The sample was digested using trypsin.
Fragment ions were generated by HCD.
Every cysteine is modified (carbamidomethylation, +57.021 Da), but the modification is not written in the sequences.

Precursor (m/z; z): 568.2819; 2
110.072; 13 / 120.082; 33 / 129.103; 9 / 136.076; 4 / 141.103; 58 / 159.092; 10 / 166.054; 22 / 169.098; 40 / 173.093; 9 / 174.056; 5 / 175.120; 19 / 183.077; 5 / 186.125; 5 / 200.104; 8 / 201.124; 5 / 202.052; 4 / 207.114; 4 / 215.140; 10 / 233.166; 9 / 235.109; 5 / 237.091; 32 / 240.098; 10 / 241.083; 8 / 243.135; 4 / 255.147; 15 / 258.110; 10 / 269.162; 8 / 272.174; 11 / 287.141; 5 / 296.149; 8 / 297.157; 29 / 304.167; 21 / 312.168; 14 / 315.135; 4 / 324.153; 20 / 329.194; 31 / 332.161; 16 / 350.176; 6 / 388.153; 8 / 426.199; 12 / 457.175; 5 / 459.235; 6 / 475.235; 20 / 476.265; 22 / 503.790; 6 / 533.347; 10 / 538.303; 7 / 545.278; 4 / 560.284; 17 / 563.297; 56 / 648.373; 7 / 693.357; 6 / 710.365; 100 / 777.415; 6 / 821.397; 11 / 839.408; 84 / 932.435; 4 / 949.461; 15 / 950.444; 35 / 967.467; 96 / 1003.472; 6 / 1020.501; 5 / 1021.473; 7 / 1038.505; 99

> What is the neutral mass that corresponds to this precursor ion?
First m/z − 1.00728, then × 2: 1134.549 Da.

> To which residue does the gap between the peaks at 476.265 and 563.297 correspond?
gap=87.032; residue=serine (S); residue mass=87.032

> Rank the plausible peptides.
PAQEFSFGPR
Match confidence: firm
Other contenders: -

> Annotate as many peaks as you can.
{"Imm-F": 120.08, "a(2)": 141.10, "b(2)": 169.10, "y(1)": 175.12, "internal AQ": 200.10, "internal FS-CO": 207.11, "internal FS": 235.11, "internal QE-H2O": 240.10, "y(2)-NH3": 255.15, "internal QE": 258.11, "a(3)": 269.16, "y(2)": 272.17, "b(3)": 297.16, "y(3)-NH3": 312.17, "y(3)": 329.19, "b(4)": 426.20, "y(4)-NH3": 459.24, "y(8)-H2O++": 475.24, "y(4)": 476.27, "y(5)": 563.30, "y(6)": 710.37, "y(7)-H2O": 821.40, "y(7)": 839.41, "y(8)-H2O": 949.46, "y(8)-NH3": 950.44, "y(8)": 967.47, "y(9)-H2O": 1020.50, "y(9)-NH3": 1021.47, "y(9)": 1038.51}

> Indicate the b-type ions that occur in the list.
b2, b3 and b4.